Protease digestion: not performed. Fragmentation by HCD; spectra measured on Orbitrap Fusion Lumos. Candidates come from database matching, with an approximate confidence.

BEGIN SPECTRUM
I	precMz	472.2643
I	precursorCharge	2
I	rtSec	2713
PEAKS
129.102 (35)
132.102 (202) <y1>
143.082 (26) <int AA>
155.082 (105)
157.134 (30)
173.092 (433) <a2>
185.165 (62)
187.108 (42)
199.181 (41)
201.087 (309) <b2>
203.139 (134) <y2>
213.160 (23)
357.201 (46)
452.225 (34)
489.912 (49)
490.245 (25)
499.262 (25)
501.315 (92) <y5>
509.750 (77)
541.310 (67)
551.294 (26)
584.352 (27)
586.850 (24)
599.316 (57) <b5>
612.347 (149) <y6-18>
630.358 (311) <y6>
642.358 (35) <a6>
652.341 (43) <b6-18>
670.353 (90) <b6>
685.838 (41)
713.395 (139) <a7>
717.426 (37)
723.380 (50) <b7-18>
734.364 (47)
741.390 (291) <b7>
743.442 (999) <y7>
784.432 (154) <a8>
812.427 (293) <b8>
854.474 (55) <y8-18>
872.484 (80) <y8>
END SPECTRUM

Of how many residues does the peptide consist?
9 residues long.

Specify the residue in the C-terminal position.
That is leucine or isoleucine (L/I).

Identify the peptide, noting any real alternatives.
{"AELERAAAL": 0.99}

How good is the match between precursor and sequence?
+0.6 ppm, based on a calculated m/z of 472.2640.

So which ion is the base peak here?
That peak, m/z 743.442, is y7: the last 7 residues (LERAAAL), charge 1+.